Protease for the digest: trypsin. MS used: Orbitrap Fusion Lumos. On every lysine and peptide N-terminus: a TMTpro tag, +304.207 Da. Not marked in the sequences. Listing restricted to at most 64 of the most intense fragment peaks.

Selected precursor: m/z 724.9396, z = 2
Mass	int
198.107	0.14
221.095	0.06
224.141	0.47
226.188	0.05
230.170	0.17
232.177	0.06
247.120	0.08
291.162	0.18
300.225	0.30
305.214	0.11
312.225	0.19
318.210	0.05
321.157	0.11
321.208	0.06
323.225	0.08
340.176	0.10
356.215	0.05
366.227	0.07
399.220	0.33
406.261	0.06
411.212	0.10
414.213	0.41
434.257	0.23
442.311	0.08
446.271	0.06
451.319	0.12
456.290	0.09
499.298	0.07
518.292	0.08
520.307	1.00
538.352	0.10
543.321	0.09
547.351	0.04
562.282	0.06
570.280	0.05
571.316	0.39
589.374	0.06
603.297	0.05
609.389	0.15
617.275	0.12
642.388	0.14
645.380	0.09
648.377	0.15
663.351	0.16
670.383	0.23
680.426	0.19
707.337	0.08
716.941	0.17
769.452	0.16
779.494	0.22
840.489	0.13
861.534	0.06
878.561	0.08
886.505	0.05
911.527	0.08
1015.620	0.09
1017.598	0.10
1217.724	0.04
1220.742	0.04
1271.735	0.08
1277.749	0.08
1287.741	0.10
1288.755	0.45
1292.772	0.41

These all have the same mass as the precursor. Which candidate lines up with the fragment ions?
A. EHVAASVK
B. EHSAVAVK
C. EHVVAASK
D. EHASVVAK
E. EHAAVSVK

It is C, EHVVAASK. Tally of matched b and y ions: 7 for A, 5 for B, 13 for C, 5 for D and 5 for E.

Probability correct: 0.99
Fragment assignments:
* 305.214 = whole tag
* 406.261 = a1
* 434.257 = b1
* 451.319 = y1
* 538.352 = y2
* 543.321 = a2
* 571.316 = b2
* 609.389 = y3
* 642.388 = a3
* 670.383 = b3
* 680.426 = y4
* 769.452 = b4
* 779.494 = y5
* 840.489 = b5
* 861.534 = y6-NH3
* 878.561 = y6
* 911.527 = b6
* 1015.620 = y7